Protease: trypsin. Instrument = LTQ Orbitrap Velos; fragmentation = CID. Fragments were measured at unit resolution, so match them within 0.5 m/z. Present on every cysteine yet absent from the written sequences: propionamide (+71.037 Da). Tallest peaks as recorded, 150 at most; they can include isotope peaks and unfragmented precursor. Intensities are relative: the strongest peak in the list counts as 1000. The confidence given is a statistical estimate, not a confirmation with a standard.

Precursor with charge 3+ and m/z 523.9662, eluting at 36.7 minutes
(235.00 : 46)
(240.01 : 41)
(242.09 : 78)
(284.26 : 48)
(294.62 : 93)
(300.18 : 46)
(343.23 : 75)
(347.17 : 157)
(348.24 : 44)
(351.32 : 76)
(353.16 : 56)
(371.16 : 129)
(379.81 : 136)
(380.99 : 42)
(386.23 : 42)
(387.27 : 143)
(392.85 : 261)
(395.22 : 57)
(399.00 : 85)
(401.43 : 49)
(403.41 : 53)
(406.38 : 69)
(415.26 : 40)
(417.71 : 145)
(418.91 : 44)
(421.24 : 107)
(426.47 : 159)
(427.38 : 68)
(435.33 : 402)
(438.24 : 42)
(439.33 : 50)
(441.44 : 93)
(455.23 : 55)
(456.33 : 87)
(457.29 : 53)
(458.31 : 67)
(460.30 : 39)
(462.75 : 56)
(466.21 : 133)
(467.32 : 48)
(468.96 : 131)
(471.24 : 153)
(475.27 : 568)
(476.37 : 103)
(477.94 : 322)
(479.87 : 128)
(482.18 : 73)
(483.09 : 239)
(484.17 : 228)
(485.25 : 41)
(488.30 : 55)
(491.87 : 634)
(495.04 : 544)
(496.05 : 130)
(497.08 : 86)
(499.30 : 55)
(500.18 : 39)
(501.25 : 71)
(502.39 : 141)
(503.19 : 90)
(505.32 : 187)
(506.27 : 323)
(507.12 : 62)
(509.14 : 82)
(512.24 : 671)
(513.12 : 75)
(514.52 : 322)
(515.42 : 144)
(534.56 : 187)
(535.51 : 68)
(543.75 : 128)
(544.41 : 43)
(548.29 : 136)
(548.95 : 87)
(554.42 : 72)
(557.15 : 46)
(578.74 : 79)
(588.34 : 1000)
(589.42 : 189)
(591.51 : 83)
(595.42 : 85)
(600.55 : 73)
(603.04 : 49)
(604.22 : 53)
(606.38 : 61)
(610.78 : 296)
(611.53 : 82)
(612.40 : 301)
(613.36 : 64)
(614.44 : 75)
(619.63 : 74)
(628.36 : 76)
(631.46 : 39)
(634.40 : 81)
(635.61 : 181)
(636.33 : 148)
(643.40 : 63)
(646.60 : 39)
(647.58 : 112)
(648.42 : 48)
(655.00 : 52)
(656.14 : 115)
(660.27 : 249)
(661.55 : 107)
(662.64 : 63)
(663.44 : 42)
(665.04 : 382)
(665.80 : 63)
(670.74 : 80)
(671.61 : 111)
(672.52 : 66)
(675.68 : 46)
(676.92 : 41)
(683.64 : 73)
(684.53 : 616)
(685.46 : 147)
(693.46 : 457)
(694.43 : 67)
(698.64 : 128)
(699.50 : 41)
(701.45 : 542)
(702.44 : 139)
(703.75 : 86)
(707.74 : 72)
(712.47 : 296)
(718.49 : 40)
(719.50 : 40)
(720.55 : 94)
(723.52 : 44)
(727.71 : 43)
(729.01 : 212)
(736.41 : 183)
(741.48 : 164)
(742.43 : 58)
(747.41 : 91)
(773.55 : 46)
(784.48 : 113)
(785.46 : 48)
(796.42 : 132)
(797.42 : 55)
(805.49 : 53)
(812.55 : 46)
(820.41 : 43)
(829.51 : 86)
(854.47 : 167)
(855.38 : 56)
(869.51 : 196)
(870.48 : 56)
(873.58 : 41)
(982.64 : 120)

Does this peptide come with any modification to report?
No modification to report.

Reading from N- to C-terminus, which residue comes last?
Lysine, written K.

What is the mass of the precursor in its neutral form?
That works out to 1568.877 Da: (m/z − 1.00728) × 3.

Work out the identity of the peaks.
ion	m/z
y3 +AEK	347.17
y4 +Q	475.27
y5 +I	588.34
y6 +L	701.45
y7 +Q	829.51
y8 2+ +E	479.87
y9 2+ +Q	543.75
y11 2+ +EI	665.04
y12 2+ +K	729.01
b6	741.48
b7 +Q	869.51
b7 2+	435.33
b8 +L	982.64
b8 2+	491.87
b9 2+ +I	548.29
b12 2+ +QAE	712.47
a4	456.33
b3 or b6 2+	371.16
b5 or b10 2+	612.40
y4 isotope	476.37
y5 isotope	589.42
y6 isotope	702.44
b6 isotope	742.43
b7 isotope	870.48

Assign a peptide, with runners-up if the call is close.
LKEIQEQLIQAEK
Match confidence: near certain

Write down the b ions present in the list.
b6, b7, b8, b9 and b12.

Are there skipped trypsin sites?
1; cleavage was missed after K2.

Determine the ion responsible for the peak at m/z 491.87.
The peak at m/z 491.87 belongs to b8 2+, i.e. the first 8 residues (LKEIQEQL), charge 2+.